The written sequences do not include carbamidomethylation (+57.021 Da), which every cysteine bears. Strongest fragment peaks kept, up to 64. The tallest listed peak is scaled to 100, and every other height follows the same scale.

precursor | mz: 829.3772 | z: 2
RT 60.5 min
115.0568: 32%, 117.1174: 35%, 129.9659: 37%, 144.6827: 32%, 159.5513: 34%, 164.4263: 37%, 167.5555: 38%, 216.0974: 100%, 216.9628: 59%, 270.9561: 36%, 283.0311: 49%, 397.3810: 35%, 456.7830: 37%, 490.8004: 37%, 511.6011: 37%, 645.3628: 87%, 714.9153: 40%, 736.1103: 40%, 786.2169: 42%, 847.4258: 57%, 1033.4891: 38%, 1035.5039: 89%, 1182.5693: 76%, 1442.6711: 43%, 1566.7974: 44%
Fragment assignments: 645.3628: y6 | 847.4258: y8 +SD | 1035.5039: y10 +ST | 1182.5693: y11 +F | 1442.6711: y13 +ME | 216.0974: b2 +SQ
Sequences that fit:
#1 SQMEFSTSDGQATLR - probable
Modifications: none; Elemental formula: C67H108N20O27S; Calculated mass: 1656.7413 Da; Explained intensity: 38%; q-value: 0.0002; Species: Sparus aurata; Residues whose order the peaks leave open: S1-Q2, M3-E4, S6-T7, S8-D9, G10-R15

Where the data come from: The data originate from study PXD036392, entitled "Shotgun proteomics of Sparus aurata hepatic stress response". Species: Sparus aurata. Recorded for this sample: material: liver; trial: net handling; time: 45 days. The protein sample was treated with trypsin for digestion. The data come from Q Exactive.